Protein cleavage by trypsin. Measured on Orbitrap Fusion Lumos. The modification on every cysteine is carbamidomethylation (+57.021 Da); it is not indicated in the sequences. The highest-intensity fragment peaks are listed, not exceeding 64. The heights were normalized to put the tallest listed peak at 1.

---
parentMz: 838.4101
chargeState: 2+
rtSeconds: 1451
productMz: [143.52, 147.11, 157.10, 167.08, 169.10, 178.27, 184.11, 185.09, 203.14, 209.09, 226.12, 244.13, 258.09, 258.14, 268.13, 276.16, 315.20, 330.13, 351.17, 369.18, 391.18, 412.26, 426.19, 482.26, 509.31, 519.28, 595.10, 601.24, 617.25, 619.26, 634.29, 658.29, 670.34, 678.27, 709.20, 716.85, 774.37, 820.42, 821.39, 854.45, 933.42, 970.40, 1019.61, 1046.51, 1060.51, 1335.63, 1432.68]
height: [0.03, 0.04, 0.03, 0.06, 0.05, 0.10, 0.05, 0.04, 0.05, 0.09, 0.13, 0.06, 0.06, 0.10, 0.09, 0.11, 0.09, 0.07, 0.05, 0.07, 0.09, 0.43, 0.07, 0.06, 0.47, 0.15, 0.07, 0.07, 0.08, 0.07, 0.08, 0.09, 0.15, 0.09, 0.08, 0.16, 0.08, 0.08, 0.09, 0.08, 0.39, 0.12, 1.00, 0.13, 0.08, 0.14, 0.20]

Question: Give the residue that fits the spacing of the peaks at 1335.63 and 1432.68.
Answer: The spacing of 97.05 matches proline (P), whose residue mass is 97.05.

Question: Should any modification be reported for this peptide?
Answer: No modifications to list.

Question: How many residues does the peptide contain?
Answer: 15 residues in total.

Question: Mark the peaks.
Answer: 147.11 y1; 226.12 b2-H2O; 244.13 b2; 258.14 y2-H2O; 276.16 y2; 391.18 y3; 519.28 y4; 634.29 y5; 716.85 y13++; 933.42 y8; 1046.51 y9; 1335.63 y12; 1432.68 y13

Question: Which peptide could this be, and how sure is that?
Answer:
1) DKPSTTLGNQDKDEK: 99%

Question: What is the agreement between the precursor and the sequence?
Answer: The calculated m/z equals 838.4103; accordingly, the error equals -0.2 ppm.